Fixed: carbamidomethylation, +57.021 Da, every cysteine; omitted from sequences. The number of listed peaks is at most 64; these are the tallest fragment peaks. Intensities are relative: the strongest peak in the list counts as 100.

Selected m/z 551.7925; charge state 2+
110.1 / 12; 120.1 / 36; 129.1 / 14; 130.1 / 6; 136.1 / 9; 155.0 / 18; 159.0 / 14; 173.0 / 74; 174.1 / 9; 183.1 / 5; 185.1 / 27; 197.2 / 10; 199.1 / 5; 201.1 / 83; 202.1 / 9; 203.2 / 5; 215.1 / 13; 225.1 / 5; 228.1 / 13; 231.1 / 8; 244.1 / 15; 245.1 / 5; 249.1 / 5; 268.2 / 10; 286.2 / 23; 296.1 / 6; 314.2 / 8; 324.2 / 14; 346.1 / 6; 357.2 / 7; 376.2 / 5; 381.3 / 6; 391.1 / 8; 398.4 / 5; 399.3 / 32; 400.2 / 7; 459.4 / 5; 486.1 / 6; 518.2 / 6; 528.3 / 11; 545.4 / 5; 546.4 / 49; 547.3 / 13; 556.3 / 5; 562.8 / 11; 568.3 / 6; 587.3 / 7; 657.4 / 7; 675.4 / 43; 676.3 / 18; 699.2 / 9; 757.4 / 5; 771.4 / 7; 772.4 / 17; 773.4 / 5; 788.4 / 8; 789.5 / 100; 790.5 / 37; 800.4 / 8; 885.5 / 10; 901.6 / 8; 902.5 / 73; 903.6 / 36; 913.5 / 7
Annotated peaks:
ion	m/z
Imm-F	120.1
a(2)	173.0
b(2)-H2O	183.1
y(1)	185.1
b(2)	201.1
y(2)-H2O	268.2
y(2) or a(3)	286.2
b(3)-H2O	296.1
b(3)	314.2
y(3)-H2O	381.3
y(3)	399.3
y(3)+i	400.2
y(4)-H2O	528.3
y(4)	546.4
y(4)+i	547.3
y(5)-H2O	657.4
y(5)	675.4
y(5)+i	676.3
y(6)-H2O	771.4
y(6)-NH3	772.4
y(6)-NH3+i	773.4
y(6)	789.5
y(6)+i	790.5
b(7)-NH3	800.4
y(7)-NH3	885.5
b(8)-NH3	901.6
y(7)	902.5
y(7)+i	903.6
Shortlist:
1. AELNEFLTR[Label:13C(6)15N(4)] - 0.99
Mods: a heavy SILAC label on R9
Molecular formula: C42[13C]6H77N9[15N]4O16
Monoisotopic mass: 1101.5694 Da
Cleavages seen: 6 of 8
From protein: Small ribosomal subunit protein uS3 (RPS3, P23396)
Residues: 19-27
Neutral mass: 1101.570 Da
Order not fixed by the main ion series: A1-E2, L7-T8

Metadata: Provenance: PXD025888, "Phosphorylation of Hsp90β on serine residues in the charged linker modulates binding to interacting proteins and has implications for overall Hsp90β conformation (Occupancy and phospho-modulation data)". The sample was prepared from Homo sapiens. Instrument used: Orbitrap Fusion. Fragment tolerance: 0.5 m/z.